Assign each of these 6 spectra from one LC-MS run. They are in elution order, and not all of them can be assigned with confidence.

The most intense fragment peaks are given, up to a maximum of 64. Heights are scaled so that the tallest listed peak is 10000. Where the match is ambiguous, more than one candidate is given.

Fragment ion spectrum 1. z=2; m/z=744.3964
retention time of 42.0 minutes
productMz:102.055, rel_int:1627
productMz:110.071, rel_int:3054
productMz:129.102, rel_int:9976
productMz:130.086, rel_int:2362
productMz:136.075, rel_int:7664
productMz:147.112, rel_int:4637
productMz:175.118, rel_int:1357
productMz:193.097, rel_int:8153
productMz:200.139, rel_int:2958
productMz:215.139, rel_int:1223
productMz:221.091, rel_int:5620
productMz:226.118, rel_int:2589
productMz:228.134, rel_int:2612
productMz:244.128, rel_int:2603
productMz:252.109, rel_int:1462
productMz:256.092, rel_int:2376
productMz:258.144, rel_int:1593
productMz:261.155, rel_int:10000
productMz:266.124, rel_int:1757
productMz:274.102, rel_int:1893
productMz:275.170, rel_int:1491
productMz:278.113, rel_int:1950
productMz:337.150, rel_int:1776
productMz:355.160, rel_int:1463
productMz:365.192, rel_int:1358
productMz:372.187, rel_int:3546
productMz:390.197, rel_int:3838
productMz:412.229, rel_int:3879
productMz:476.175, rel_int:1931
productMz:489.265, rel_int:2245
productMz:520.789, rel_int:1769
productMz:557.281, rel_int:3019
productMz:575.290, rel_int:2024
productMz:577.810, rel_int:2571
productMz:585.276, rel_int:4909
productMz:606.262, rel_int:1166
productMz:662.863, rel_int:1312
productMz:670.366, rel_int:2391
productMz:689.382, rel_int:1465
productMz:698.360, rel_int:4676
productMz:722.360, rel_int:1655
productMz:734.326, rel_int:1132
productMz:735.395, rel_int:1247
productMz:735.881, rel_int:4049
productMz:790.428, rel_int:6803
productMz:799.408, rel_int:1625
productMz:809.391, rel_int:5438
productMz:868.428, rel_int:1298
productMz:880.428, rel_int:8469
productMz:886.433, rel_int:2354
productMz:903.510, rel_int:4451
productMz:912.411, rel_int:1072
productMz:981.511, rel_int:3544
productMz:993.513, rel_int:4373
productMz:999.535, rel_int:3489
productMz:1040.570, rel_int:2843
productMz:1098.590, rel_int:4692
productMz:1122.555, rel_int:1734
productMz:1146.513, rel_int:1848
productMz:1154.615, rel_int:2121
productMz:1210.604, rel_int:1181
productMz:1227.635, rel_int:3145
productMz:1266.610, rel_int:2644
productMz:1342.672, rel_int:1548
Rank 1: YGINHITGLVE(cam)SK - leaning
Fragment matches:
y1-H2O: 129.102
a2: 193.097
immonium Y: 136.075
y7: 790.428
b2: 221.091
b5: 585.276
b6: 698.360
y1: 147.112
y8: 903.510
prec-NH3++: 735.881
immonium H: 110.071
a5: 557.281
y9: 1040.570
y10++: 577.810
a6: 670.366
y1-NH3: 130.086
y10: 1154.615
y9++: 520.789
b7: 799.408
y6: 689.382
int(INH): 365.192
y12++: 662.863
prec-H2O++: 735.395

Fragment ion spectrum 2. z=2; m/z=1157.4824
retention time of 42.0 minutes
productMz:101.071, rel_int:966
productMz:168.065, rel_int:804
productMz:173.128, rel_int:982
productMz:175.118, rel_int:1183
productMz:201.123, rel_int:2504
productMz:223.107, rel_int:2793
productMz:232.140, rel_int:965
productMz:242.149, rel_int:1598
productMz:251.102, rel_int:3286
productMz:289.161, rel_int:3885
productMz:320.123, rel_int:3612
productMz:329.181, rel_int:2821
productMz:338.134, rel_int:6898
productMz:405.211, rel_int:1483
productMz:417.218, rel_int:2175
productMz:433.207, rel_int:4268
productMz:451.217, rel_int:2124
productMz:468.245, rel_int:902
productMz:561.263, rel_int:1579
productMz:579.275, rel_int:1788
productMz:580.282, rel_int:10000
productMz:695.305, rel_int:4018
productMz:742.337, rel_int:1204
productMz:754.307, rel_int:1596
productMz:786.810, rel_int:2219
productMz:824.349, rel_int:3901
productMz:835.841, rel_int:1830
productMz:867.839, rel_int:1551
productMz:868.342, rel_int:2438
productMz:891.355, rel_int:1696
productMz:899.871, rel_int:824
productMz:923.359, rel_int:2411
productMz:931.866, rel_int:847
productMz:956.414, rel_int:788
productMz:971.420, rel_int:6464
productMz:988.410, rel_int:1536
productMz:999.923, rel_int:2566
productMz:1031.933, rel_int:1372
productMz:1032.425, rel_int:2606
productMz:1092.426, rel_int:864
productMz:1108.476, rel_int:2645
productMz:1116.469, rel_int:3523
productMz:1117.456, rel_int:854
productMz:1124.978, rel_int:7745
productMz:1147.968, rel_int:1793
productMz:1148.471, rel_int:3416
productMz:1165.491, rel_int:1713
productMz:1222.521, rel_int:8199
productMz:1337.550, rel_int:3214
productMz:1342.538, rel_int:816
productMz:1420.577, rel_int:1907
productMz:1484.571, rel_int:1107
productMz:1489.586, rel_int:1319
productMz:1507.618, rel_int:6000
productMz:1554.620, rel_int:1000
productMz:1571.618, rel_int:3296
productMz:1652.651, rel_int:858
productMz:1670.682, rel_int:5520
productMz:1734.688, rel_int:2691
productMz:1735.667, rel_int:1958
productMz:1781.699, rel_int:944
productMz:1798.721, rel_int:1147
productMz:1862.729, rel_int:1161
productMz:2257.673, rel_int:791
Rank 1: TYTVQYSMDGGHFEDYQGGR via the M+3 peak - tentative; or TYTVQ(deam)YSMDGGHFEDYQGGR via the M+2 peak - doubtful
The extra dalton could be deamidation or an isotope peak.
Protein match: Uncharacterized protein LOC116298543 (LOC116298543, A0A6P8ICS9)
Fragment matches (first sequence):
y5: 580.282
y11: 1222.521
y8: 971.420
y6: 695.305
y7: 824.349
y3: 289.161
y10-NH3: 1148.471
y12: 1337.550
int(TVQ): 329.181
y9: 1108.476
y4: 417.218
y10: 1165.491
y1: 175.118
immonium Q: 101.071
y2: 232.140
b8-H2O: 956.414

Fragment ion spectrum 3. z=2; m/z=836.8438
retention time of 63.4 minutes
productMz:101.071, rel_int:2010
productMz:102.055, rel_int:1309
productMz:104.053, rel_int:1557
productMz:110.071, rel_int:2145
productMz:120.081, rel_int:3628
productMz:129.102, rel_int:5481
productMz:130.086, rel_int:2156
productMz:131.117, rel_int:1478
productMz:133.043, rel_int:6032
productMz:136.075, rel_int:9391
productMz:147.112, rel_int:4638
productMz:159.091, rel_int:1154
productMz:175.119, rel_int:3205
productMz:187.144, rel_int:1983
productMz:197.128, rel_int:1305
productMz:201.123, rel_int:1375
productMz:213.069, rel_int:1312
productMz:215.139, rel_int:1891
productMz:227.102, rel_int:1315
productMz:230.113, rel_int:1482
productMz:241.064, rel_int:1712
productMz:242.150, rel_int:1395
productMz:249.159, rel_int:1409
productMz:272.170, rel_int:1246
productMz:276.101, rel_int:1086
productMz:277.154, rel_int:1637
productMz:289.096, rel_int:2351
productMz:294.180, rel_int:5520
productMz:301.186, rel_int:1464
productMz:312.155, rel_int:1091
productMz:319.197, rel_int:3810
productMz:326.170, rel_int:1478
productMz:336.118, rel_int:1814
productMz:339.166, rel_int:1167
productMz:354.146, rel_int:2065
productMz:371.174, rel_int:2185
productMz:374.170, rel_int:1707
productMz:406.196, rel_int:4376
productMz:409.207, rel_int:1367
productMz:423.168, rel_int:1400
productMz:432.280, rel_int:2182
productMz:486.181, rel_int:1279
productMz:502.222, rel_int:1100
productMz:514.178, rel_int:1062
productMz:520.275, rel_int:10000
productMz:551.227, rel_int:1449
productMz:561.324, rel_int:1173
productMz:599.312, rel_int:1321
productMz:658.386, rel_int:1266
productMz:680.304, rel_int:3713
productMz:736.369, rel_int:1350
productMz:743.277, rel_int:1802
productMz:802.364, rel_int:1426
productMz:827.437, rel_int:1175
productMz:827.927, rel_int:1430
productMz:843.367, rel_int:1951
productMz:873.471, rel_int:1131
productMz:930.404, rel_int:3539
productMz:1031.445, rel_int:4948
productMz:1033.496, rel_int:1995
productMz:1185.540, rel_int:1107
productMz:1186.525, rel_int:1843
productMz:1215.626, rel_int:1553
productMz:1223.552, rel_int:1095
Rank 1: unidentified

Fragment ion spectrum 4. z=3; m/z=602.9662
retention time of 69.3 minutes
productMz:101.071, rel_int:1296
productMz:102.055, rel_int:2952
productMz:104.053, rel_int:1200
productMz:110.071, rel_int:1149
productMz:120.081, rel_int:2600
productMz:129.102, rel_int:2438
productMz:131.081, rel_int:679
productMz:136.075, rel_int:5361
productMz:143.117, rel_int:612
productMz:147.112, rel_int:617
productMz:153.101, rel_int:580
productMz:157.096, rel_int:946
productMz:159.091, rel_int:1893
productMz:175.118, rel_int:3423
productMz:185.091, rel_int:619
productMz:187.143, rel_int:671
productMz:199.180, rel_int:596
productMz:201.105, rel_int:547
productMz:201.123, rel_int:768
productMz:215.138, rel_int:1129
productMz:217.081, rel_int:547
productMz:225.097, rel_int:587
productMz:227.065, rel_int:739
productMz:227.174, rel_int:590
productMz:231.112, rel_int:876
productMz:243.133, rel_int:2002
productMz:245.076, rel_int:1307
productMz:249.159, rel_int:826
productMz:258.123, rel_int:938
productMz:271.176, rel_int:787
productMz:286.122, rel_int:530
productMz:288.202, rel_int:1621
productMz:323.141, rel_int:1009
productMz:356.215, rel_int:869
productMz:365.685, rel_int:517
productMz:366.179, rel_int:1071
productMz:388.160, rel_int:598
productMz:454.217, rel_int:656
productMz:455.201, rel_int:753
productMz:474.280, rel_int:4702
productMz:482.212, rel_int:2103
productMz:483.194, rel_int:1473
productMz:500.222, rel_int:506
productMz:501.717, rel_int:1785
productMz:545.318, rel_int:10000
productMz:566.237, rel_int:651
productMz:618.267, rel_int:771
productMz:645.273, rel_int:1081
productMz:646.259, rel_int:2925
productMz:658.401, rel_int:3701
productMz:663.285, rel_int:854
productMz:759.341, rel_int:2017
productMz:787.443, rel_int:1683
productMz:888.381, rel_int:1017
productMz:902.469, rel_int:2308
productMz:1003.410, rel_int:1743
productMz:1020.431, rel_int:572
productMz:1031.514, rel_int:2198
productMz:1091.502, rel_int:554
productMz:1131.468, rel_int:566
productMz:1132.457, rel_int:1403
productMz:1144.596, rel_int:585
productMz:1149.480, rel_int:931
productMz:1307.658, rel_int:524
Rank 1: unknown

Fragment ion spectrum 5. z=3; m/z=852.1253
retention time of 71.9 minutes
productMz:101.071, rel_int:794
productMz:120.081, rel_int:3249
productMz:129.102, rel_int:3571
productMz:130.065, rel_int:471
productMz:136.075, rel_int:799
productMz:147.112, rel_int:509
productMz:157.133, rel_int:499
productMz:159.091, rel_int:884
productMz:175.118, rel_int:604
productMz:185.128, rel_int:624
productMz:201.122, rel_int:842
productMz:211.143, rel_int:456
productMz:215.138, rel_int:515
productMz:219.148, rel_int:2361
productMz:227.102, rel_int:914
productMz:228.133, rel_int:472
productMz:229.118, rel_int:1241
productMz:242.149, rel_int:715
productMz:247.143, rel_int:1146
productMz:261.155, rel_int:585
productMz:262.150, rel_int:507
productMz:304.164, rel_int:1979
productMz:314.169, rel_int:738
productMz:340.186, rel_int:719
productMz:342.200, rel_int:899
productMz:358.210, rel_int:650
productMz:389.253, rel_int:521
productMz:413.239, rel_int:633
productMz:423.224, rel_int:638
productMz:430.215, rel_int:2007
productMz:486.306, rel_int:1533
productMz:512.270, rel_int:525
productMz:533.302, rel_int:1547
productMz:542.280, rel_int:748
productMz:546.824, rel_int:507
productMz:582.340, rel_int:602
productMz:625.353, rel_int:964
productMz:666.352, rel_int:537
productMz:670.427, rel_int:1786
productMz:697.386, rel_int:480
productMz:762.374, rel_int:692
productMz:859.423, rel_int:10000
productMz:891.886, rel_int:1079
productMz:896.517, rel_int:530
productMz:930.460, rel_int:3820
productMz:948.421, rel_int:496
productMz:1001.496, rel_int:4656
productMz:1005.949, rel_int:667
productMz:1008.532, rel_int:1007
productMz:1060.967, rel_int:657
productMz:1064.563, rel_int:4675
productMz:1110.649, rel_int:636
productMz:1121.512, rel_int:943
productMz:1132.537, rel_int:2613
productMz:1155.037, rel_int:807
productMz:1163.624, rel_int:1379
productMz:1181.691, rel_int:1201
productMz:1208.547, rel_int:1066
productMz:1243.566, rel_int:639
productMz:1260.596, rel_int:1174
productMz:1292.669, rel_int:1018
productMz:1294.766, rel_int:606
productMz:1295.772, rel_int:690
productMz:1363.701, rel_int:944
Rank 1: unassigned

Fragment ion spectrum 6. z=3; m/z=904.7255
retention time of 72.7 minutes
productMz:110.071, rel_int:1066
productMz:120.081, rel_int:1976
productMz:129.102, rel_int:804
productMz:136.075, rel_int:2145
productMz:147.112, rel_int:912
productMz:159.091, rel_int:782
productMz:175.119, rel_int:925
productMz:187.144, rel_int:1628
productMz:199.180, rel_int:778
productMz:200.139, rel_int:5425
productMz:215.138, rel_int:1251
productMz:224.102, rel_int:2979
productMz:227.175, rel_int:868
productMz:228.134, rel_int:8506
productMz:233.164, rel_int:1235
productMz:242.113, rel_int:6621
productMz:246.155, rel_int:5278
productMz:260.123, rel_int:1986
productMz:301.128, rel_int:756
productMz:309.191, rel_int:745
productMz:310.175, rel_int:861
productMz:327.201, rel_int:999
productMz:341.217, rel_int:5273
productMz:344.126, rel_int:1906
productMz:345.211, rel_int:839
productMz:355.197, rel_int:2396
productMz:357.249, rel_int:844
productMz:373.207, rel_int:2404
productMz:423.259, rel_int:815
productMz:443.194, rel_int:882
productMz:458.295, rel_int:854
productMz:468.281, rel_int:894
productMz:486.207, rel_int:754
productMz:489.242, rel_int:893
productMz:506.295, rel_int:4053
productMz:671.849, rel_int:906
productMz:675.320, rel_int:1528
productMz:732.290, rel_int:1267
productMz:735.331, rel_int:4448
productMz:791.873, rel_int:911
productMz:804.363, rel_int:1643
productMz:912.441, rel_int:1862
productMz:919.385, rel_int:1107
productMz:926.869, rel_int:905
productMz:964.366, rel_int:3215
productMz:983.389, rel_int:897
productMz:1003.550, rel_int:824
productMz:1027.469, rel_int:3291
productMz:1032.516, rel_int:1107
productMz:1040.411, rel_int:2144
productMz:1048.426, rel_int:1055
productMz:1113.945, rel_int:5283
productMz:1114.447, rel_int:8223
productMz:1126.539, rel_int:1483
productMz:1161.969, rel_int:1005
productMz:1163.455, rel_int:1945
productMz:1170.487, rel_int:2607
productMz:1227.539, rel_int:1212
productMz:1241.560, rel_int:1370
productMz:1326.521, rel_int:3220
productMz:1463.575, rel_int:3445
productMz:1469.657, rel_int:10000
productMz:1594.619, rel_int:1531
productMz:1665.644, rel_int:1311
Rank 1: GTTLLFNNWAMHYDEDEWQN(deam)AR - fairly confident
PTMs: deamidation on N20
Precursor error: -6.0 ppm
Protein match: Steroid 21-hydroxylase (LOC116305619, A0A6P8IWE2)
Fragment matches:
y17++ isotope: 1114.447
b3-H2O: 242.113
y17++: 1113.945
y2: 246.155
y11: 1463.575
y10: 1326.521
y18++: 1170.487
b4: 373.207
b4-H2O: 355.197
immonium Y: 136.075
y16++: 1040.411
b3: 260.123
immonium F: 120.081
y9: 1163.455
y6: 804.363
int(TL-CO): 187.144
y12: 1594.619
y5: 675.320
y13: 1665.644
y11++: 732.290
int(TL): 215.138
y7: 919.385
immonium H: 110.071
y8: 1048.426
y18-NH3++: 1161.969
y1: 175.119
y15++: 983.389
b5-H2O: 468.281
y4: 489.242
int(LL): 227.175
a4: 345.211
immonium W: 159.091
int(LL-CO): 199.180
int(NW): 301.128
int(NNWA): 486.207

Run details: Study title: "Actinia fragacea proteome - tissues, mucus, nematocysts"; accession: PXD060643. The origin of the sample is Actinia fragacea. Enzyme: trypsin. The instrument in this experiment was Q Exactive HF.